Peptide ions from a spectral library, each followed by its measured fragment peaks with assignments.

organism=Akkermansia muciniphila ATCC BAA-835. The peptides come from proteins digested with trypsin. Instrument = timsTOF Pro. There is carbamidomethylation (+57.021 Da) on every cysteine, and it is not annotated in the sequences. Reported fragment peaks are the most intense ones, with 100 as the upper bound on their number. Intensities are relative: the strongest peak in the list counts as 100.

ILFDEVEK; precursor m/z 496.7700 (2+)
<pre>
pico m/z 222.124, int. 1
pico m/z 227.175, int. 4 "b2"
pico m/z 229.124, int. 2
pico m/z 231.109, int. 1
pico m/z 233.165, int. 2
pico m/z 246.183, int. 2
pico m/z 258.146, int. 2 "y2-18"
pico m/z 280.131, int. 1
pico m/z 290.108, int. 1
pico m/z 308.124, int. 4
pico m/z 309.121, int. 1
pico m/z 336.118, int. 2
pico m/z 340.231, int. 1
pico m/z 344.149, int. 2
pico m/z 374.245, int. 2 "b3"
pico m/z 375.222, int. 5 "y3"
pico m/z 379.156, int. 2
pico m/z 384.184, int. 1
pico m/z 385.209, int. 1
pico m/z 392.143, int. 9 "FDE internal"
pico m/z 403.229, int. 4
pico m/z 407.154, int. 5
pico m/z 418.279, int. 1
pico m/z 434.756, int. 1
pico m/z 463.218, int. 2
pico m/z 473.185, int. 2 "DEVE internal"
pico m/z 473.312, int. 1
pico m/z 474.271, int. 1
pico m/z 486.254, int. 2 "y4-18"
pico m/z 489.250, int. 1
pico m/z 489.277, int. 1 "b4"
pico m/z 491.213, int. 4 "FDEV internal"
pico m/z 504.263, int. 6 "y4"
pico m/z 505.228, int. 5 "LFDE internal"
pico m/z 550.296, int. 4
pico m/z 575.300, int. 3
pico m/z 585.337, int. 1
pico m/z 586.281, int. 1
pico m/z 586.389, int. 11
pico m/z 587.276, int. 1
pico m/z 592.211, int. 1
pico m/z 604.293, int. 3
pico m/z 619.291, int. 18 "y5"
pico m/z 620.255, int. 4
pico m/z 622.313, int. 2
pico m/z 648.293, int. 2
pico m/z 657.418, int. 1
pico m/z 677.306, int. 2
pico m/z 679.319, int. 2
pico m/z 679.339, int. 5
pico m/z 688.331, int. 2
pico m/z 697.416, int. 3
pico m/z 733.338, int. 2
pico m/z 766.359, int. 100 "y6"
pico m/z 768.453, int. 5
pico m/z 769.319, int. 1
pico m/z 770.462, int. 2
pico m/z 820.329, int. 2
pico m/z 862.445, int. 1
pico m/z 867.498, int. 1
pico m/z 879.440, int. 30 "y7"
pico m/z 932.470, int. 1
pico m/z 951.416, int. 2
pico m/z 991.521, int. 6
pico m/z 994.440, int. 54
pico m/z 995.385, int. 1
</pre>
ID confidence: 0.98

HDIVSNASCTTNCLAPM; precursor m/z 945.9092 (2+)
<pre>
pico m/z 247.111, int. 83 "y2"
pico m/z 249.106, int. 7
pico m/z 251.108, int. 5
pico m/z 253.095, int. 4 "b2"
pico m/z 318.136, int. 6
pico m/z 318.147, int. 16 "y3"
pico m/z 319.143, int. 21
pico m/z 333.660, int. 4
pico m/z 359.193, int. 4
pico m/z 407.192, int. 5
pico m/z 408.137, int. 5
pico m/z 433.226, int. 4
pico m/z 459.200, int. 6 "NCLA internal"
pico m/z 460.229, int. 3
pico m/z 465.244, int. 25 "b4"
pico m/z 477.252, int. 3
pico m/z 514.189, int. 5
pico m/z 521.210, int. 3
pico m/z 522.222, int. 4
pico m/z 552.276, int. 4 "b5"
pico m/z 565.200, int. 3
pico m/z 585.259, int. 8
pico m/z 591.256, int. 3 "y5"
pico m/z 593.767, int. 4 "b11^2"
pico m/z 616.316, int. 4
pico m/z 619.281, int. 3
pico m/z 625.228, int. 3
pico m/z 642.277, int. 11 "b12-17^2"
pico m/z 658.281, int. 4
pico m/z 659.296, int. 4
pico m/z 661.298, int. 6
pico m/z 666.304, int. 7
pico m/z 668.259, int. 8
pico m/z 673.286, int. 4
pico m/z 680.273, int. 4
pico m/z 687.348, int. 4
pico m/z 708.794, int. 3
pico m/z 716.794, int. 7
pico m/z 725.324, int. 4
pico m/z 727.853, int. 3
pico m/z 732.812, int. 8
pico m/z 737.359, int. 20 "b7"
pico m/z 742.338, int. 16
pico m/z 742.389, int. 4
pico m/z 763.342, int. 3
pico m/z 764.829, int. 4
pico m/z 766.812, int. 3
pico m/z 768.302, int. 4
pico m/z 778.324, int. 6 "b14-18^2"
pico m/z 781.340, int. 7
pico m/z 787.841, int. 26
pico m/z 793.356, int. 13
pico m/z 804.850, int. 4
pico m/z 805.339, int. 5
pico m/z 806.333, int. 15
pico m/z 806.363, int. 8 "y7"
pico m/z 813.859, int. 6 "b15-18^2"
pico m/z 824.393, int. 23 "b8"
pico m/z 870.913, int. 4
pico m/z 872.384, int. 4
pico m/z 879.257, int. 6
pico m/z 908.359, int. 5
pico m/z 910.478, int. 15
pico m/z 913.471, int. 5
pico m/z 925.411, int. 5
pico m/z 933.437, int. 5
pico m/z 933.485, int. 5
pico m/z 937.456, int. 7
pico m/z 948.870, int. 6
pico m/z 948.977, int. 10
pico m/z 950.975, int. 11
pico m/z 954.350, int. 3
pico m/z 958.445, int. 3
pico m/z 979.395, int. 4
pico m/z 981.438, int. 5
pico m/z 984.414, int. 10 "b9"
pico m/z 1067.431, int. 6 "y9"
pico m/z 1103.509, int. 9
pico m/z 1145.535, int. 4
pico m/z 1187.514, int. 5
pico m/z 1300.555, int. 4 "b12"
pico m/z 1369.586, int. 24
pico m/z 1437.656, int. 8
pico m/z 1460.588, int. 70 "b13"
pico m/z 1482.662, int. 21
pico m/z 1545.673, int. 20 "a14"
pico m/z 1573.666, int. 34 "b14"
pico m/z 1615.708, int. 13
pico m/z 1626.674, int. 15
pico m/z 1626.698, int. 13 "b15-18"
pico m/z 1628.682, int. 20
pico m/z 1644.702, int. 61 "b15"
pico m/z 1816.817, int. 9
pico m/z 1825.862, int. 8
pico m/z 1877.830, int. 17
pico m/z 1889.812, int. 43
pico m/z 1889.868, int. 51
pico m/z 1889.906, int. 100
pico m/z 1891.828, int. 29
pico m/z 1895.855, int. 80
</pre>
ID confidence: 0.99